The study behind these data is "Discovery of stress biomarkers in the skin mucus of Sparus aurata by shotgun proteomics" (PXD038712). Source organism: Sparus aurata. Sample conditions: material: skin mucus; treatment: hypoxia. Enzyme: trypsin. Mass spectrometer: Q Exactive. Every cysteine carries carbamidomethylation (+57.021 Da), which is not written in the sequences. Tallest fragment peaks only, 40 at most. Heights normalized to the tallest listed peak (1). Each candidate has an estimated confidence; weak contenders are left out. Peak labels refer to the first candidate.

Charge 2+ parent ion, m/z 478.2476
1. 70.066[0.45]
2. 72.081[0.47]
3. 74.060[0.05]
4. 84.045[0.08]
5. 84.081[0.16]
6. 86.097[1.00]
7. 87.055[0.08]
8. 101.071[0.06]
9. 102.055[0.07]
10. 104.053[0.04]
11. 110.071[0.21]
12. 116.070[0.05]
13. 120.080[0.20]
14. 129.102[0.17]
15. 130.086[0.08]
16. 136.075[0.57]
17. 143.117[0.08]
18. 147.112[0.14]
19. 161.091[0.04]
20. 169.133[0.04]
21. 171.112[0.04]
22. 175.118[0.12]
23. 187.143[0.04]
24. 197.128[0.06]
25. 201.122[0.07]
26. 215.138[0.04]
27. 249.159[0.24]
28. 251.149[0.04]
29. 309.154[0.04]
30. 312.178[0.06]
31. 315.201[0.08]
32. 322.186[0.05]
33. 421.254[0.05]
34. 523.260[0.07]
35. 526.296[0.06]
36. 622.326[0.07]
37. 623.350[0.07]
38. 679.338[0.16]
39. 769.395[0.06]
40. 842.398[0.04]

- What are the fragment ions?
  72.081 -> Imm-V, 84.081 -> Imm-K-NH3, 86.097 -> Imm-L/I, 120.080 -> Imm-F, 129.102 -> y1-H2O, 130.086 -> y1-NH3, 136.075 -> Imm-Y, 147.112 -> y1, 249.159 -> a2, 622.326 -> y6, 679.338 -> y7, 842.398 -> y8

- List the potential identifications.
  LYGGGDFVK [0.99]

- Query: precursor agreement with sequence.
  With a calculated m/z of 478.2478, the error comes to -0.5 ppm.

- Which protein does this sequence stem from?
  ATP synthase-coupling factor 6, mitochondrial (ATP5J, A0A2D1CM77), residues 83 to 91.